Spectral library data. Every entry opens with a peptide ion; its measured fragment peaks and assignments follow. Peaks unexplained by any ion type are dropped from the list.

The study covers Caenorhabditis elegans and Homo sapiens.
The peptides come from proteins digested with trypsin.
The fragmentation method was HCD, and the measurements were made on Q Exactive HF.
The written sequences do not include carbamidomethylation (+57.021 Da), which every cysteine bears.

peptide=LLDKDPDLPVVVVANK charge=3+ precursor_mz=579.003
129.102|10000 y_1-H2O
130.086|3901 y_1-NH3
147.112|5749 y_1
199.180|5761 a_2
227.174|1927 b_2
244.128|3642 y_2-NH3
261.156|4587 y_2
296.197|2826 internal PVV
298.212|2089 internal VVV
332.192|4538 y_3
359.155|1720 internal DKD
395.264|2547 internal PVVV
431.261|3480 y_4
530.331|4119 y_5
585.327|3638 b_5
629.399|6761 y_6
633.356|2891 y_12²⁺
644.368|1896 b_12-NH3²⁺
728.462|2113 y_7
797.405|3455 b_7
825.520|2783 y_8
910.491|5036 b_8
Confidence: firm

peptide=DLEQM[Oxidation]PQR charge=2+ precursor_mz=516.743
84.044|3208 E-H2O immonium
86.096|4136 L/I immonium
88.039|652 a_1
101.071|955 Q immonium
102.055|1881 E immonium
158.092|623 y_1-NH3
175.119|4631 y_1
201.123|10000 a_2
229.117|2698 b_2
303.176|385 y_2
358.161|384 b_3
383.207|632 y_3-NH3
400.229|3872 y_3
483.266|634 y_4-CH4SO
547.268|1043 y_4
611.324|1501 y_5-CH4SO
675.316|738 y_5
740.372|1674 y_6-CH4SO
804.367|625 y_6
Confidence: firm

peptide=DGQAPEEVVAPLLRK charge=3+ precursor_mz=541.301
129.102|3899 y_1-H2O
130.086|2087 y_1-NH3
145.061|2720 a_2
147.113|4014 y_1
173.056|5376 b_2
257.124|1639 internal GQA
283.103|3300 b_3-H2O
298.141|1578 internal APE
301.114|6160 b_3
356.144|6808 internal PEE
372.149|1346 b_4
455.214|4380 internal PEEV
626.435|10000 y_5
697.470|7812 y_6
796.543|8787 y_7
895.606|3225 y_8
1024.656|3385 y_9
1153.695|1754 y_10
Confidence: firm

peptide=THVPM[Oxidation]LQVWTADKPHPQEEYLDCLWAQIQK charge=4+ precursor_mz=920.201
257.159|847 y_2-H2O
258.144|1807 y_2-NH3
275.169|1455 y_2
320.172|922 b_3-H2O
338.181|10000 b_3
358.178|925 internal PM[Oxidation]L
388.253|1636 y_3
484.204|533 internal PQEE
486.237|1360 internal PM[Oxidation]LQ
516.311|1042 y_4
582.271|1417 b_5
585.303|1461 internal PM[Oxidation]LQV
587.351|3003 y_5
695.347|727 b_6
773.433|3284 y_6
823.409|1520 b_7
886.508|1069 y_7
922.478|1669 b_8
1046.544|1644 y_8
1108.542|550 b_9
1161.567|1904 y_9
1274.650|634 y_10
1285.620|840 y_21²⁺
1378.648|1333 y_22²⁺
1420.707|760 y_11-NH3
1920.900|711 y_15
Confidence: firm

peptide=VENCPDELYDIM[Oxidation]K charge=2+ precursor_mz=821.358
129.102|5023 y_1-H2O
130.086|2307 y_1-NH3
133.043|1991 C(cam) immonium
136.075|2050 Y immonium
147.112|4320 y_1
201.123|7452 a_2
229.117|10000 b_2
230.147|1171 y_2-CH4SO
294.148|4063 y_2
342.128|2089 internal PDE
343.160|3634 b_3
407.230|2264 y_3
455.212|1237 internal PDEL
458.262|1529 y_4-CH4SO
503.188|1657 b_4
522.255|2768 y_4
621.321|1814 y_5-CH4SO
685.321|3222 y_5
733.302|3686 internal PDELYD
1139.525|9089 y_9
Confidence: firm